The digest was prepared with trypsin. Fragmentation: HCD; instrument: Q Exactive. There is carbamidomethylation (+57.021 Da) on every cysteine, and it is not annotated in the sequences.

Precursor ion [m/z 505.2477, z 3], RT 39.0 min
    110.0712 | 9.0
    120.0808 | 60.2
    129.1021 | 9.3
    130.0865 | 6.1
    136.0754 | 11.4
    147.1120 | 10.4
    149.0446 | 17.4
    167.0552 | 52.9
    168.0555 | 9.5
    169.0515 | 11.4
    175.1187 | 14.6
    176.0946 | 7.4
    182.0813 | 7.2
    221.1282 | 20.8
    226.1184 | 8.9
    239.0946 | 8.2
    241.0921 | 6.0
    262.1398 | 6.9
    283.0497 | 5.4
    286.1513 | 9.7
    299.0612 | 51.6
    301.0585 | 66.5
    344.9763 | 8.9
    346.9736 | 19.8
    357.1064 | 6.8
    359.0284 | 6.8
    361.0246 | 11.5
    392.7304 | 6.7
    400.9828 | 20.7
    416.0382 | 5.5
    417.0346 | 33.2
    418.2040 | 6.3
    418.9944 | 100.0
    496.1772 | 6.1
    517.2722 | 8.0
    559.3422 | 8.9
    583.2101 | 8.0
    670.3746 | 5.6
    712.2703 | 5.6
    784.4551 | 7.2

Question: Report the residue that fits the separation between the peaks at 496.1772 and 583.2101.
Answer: The gap comes to 87.0329. The residue that fits is serine (S), residue mass 87.0320.

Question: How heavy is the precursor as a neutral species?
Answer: 1512.721 Da; that is (m/z − 1.00728) times 3.

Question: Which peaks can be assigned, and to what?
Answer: 110.0712: imm(H) | 120.0808: imm(F) | 129.1021: y1-H2O | 130.0865: y1-NH3 | 147.1120: y1 | 262.1398: y2 | 392.7304: y7++ | 496.1772: b4 | 559.3422: y5 | 583.2101: b5 | 670.3746: y6-NH3 | 712.2703: b6-H2O | 784.4551: y7

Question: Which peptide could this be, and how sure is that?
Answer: DEHNSFPQALLDK
Certainty: secure
Not ruled out: n/a

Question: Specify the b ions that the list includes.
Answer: b4 and b5.

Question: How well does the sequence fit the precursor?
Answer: Compared with the calculated m/z (505.2476), the error amounts to +0.3 ppm.

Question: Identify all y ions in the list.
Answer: y1, y2, y5 and y7.